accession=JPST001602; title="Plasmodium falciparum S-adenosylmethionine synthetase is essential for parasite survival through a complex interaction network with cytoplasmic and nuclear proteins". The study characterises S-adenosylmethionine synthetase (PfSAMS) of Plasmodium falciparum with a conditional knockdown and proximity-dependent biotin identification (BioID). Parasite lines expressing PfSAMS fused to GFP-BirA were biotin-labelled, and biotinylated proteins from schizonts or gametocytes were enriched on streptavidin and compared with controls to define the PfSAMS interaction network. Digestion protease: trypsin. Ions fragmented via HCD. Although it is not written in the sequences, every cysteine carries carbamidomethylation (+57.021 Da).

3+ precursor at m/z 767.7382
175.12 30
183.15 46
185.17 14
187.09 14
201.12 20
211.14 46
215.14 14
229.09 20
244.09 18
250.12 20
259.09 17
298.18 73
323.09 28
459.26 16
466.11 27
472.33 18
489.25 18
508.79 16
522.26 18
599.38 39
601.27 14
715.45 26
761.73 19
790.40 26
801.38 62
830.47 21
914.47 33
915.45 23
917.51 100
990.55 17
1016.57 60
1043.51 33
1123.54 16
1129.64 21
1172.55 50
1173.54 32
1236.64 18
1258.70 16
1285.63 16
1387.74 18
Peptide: EREADSLIEELVSDKDAIIR - very strong, 99%
Modifications: none
Elemental formula: C97H165N27O37
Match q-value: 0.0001
Neutral mass: 2300.193 Da
Stretches of unproven order: E1-D5, S6-L7, K15-D16, A17-I19
Ions assigned:
mz,ion
175.12,y1
201.12,internal-SL
259.09,internal-EE
459.26,y8(2+)
472.33,y4
508.79,y9(2+)
522.26,b9(2+)
601.27,b5
715.45,y6
761.73,prec-H2O(3+)
801.38,b7
830.47,y7
914.47,b8
915.45,b16(2+)
917.51,y8
1016.57,y9
1043.51,b9
1172.55,b10
1258.70,y11
1285.63,b11
1387.74,y12